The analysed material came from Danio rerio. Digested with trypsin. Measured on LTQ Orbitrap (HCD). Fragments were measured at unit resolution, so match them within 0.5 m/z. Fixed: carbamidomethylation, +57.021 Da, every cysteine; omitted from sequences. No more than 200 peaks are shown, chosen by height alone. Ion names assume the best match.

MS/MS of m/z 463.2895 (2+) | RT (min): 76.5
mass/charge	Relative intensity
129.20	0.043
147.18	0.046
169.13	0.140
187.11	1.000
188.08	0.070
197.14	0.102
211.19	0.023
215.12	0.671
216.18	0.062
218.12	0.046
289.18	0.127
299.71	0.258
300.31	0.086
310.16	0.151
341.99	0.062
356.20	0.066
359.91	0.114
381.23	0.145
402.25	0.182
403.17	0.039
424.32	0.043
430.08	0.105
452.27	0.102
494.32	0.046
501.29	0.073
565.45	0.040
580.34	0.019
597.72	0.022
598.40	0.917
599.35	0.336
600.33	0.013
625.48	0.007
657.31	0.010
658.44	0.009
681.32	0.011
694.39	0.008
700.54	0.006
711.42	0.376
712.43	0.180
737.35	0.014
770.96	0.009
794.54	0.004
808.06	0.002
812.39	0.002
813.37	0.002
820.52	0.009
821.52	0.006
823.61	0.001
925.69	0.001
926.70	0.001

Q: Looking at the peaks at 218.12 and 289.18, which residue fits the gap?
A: gap=71.06; residue=alanine (A); residue mass=71.04

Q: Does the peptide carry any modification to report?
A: No, none to report.

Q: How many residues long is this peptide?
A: 9 amino acid residues.

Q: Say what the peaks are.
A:
147.18: y1 +K
218.12: y2 +A
289.18: y3 +A
402.25: y4 +L
501.29: y5 +V
598.40: y6 +P
299.71: y6^2
711.42: y7 +L
356.20: y7^2
215.12: b2 +DV
129.20: y1-18
197.14: b2-18
310.16: b3-18
187.11: a2
403.17: y4 iso1
599.35: y6 iso1
712.43: y7 iso1

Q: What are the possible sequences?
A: DVLPVLAAK 0.99

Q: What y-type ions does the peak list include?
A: y1, y2, y3, y4, y5, y6 and y7.